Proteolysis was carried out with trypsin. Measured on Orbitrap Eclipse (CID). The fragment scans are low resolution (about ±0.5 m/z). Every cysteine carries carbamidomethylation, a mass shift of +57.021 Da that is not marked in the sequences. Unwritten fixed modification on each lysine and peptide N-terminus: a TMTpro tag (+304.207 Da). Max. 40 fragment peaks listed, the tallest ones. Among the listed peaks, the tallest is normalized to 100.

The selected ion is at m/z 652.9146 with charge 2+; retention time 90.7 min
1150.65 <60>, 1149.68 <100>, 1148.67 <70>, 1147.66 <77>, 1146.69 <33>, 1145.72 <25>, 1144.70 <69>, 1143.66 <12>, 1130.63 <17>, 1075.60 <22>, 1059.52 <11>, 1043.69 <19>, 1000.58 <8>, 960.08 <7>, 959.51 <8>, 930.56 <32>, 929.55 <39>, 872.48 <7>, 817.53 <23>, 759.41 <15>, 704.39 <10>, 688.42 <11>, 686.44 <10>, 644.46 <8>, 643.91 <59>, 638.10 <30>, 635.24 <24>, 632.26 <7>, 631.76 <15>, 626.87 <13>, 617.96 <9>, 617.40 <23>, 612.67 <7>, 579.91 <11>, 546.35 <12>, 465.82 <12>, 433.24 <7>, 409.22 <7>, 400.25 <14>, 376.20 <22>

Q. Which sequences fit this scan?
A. {"AGLASLLLSR": 0.99}

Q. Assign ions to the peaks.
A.
376.20 → b1
433.24 → b2
546.35 → b3
617.40 → b4
643.91 → parent-18^2
686.44 → b5-18
688.42 → y6
704.39 → b5
759.41 → y7
817.53 → b6
872.48 → y8
929.55 → y9
1043.69 → b8
1130.63 → b9

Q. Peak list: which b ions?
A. b1, b2, b3, b4, b5, b6, b8 and b9.